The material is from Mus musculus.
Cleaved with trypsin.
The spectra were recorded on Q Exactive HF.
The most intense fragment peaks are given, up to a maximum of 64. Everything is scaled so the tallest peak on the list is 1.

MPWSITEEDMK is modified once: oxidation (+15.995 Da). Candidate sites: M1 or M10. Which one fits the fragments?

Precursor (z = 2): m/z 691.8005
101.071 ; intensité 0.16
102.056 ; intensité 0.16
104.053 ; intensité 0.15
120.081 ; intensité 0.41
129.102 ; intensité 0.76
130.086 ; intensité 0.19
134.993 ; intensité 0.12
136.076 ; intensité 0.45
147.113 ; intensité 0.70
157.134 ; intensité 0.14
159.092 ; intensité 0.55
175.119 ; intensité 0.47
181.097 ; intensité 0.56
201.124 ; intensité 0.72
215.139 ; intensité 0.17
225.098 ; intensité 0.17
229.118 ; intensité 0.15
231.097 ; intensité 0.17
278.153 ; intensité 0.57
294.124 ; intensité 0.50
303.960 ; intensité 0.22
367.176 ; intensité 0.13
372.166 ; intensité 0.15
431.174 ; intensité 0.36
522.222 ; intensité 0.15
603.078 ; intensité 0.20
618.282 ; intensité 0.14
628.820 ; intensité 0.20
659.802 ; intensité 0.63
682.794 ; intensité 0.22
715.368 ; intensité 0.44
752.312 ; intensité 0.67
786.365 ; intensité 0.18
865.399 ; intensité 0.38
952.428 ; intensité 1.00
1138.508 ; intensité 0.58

When tested against y6 at 752.312, y8 at 952.428 and y9 at 1138.508, the placement at M1 holds and the placement at M10 does not. The site is M1: M[+15.9949]PWSITEEDMK.

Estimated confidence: 0.99
Explained peaks:
102.056	immonium E
104.053	immonium M
129.102	y1-H2O
130.086	y1-NH3
147.113	y1
159.092	immonium W
181.097	b2-CH4SO
201.124	int. SI
215.139	int. IT
231.097	int. TE
278.153	y2
367.176	b3-CH4SO
431.174	b3
522.222	y4
618.282	y10++
659.802	p-CH4SO++
682.794	p-H2O++
752.312	y6
865.399	y7
952.428	y8
1138.508	y9